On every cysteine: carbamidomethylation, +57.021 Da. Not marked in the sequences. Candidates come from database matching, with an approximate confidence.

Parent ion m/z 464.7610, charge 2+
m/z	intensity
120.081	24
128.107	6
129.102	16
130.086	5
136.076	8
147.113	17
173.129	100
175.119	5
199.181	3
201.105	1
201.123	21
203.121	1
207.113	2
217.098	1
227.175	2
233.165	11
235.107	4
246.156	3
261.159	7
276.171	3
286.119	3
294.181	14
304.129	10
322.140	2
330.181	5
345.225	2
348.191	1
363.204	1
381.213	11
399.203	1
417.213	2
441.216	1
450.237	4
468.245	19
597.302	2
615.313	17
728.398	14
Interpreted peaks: 173.129 -> a2, 120.081 -> Imm-F, 201.123 -> b2, 468.245 -> y4, 615.313 -> y5, 147.113 -> y1, 129.102 -> y1-H2O, 294.181 -> y2, 728.398 -> y6, 381.213 -> y3, 233.165 -> internal LF-CO, 304.129 -> internal FSS-H2O, 261.159 -> internal LF, 330.181 -> internal LFS-H2O, 130.086 -> y1-NH3, 450.237 -> y4-H2O, 235.107 -> internal FS, 276.171 -> y2-H2O, 199.181 -> internal LL-CO, 207.113 -> internal FS-CO, 322.140 -> internal FSS, 597.302 -> y5-H2O, 227.175 -> internal LL, 348.191 -> internal LFS, 363.204 -> y3-H2O, 217.098 -> internal FS-H2O
Proposed sequence: SLLFSSFK
ID confidence: very strong
Could also be: nothing close
Chemical formula: C45H69N9O12 | Intensity explained: 90% | Bonds covered: 6 of 7 | Source protein: Oxidoreductase, FAD/FMN-binding (TDE_0868, Q73PD1) | Position in protein: 2-9 | Measured neutral mass: 927.507 Da

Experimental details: The origin of the sample is Treponema denticola ATCC 35405. The sample: strain: ATCC 35405. Proteins were digested with trypsin. Instrument for these spectra: Q Exactive.